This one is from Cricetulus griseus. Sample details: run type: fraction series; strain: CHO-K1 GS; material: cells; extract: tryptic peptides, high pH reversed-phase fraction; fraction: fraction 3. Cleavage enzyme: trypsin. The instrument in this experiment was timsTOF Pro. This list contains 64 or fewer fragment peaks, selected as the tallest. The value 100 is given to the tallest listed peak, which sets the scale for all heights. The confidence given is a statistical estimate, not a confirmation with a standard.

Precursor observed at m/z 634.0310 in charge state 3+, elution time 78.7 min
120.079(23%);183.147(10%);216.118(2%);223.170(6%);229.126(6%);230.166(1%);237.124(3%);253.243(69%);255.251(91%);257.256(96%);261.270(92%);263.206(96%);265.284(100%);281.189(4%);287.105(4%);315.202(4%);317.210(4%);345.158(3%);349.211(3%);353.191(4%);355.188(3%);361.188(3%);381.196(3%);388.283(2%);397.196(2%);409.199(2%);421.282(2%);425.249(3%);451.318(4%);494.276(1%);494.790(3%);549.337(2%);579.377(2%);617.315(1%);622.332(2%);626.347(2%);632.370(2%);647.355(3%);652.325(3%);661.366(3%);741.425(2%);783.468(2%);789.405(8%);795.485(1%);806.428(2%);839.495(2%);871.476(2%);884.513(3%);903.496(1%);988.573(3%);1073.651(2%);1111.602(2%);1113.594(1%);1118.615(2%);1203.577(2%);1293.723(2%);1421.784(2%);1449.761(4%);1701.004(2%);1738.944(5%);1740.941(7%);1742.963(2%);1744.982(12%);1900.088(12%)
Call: [+304.2071]-DRTEPITGFQK[+304.2071]
ID confidence: probable
Alternative assignments: none
Mods: a TMTpro tag on the N-terminus and a TMTpro tag on K11 | Theoretical neutral mass: 1899.0711 Da | Error: +0.0 ppm | Bonds covered: 5 of 10 | Residues the ladder does not order: D1-E4, P5-I6, G8-F9
Peak assignments:
120.079(23%) "immonium F";183.147(10%) "unknown";216.118(2%) "unknown";223.170(6%) "unknown";229.126(6%) "unknown";230.166(1%) "unknown";237.124(3%) "unknown";253.243(69%) "unknown";255.251(91%) "unknown";257.256(96%) "unknown";261.270(92%) "unknown";263.206(96%) "unknown";265.284(100%) "unknown";281.189(4%) "unknown";287.105(4%) "unknown";315.202(4%) "unknown";317.210(4%) "unknown";345.158(3%) "unknown";349.211(3%) "unknown";353.191(4%) "unknown";355.188(3%) "unknown";361.188(3%) "unknown";381.196(3%) "unknown";388.283(2%) "unknown";397.196(2%) "unknown";409.199(2%) "unknown";421.282(2%) "unknown";425.249(3%) "unknown";451.318(4%) "y1";494.276(1%) "unknown";494.790(3%) "unknown";549.337(2%) "unknown";579.377(2%) "y2";617.315(1%) "unknown";622.332(2%) "unknown";626.347(2%) "unknown";632.370(2%) "unknown";647.355(3%) "unknown";652.325(3%) "unknown";661.366(3%) "unknown";741.425(2%) "unknown";783.468(2%) "y4";789.405(8%) "b4-NH3";795.485(1%) "unknown";806.428(2%) "b4";839.495(2%) "unknown";871.476(2%) "unknown";884.513(3%) "y5";903.496(1%) "unknown";988.573(3%) "unknown";1073.651(2%) "unknown";1111.602(2%) "unknown";1113.594(1%) "unknown";1118.615(2%) "unknown";1203.577(2%) "unknown";1293.723(2%) "unknown";1421.784(2%) "unknown";1449.761(4%) "b10";1701.004(2%) "unknown";1738.944(5%) "unknown";1740.941(7%) "unknown";1742.963(2%) "unknown";1744.982(12%) "unknown";1900.088(12%) "unknown"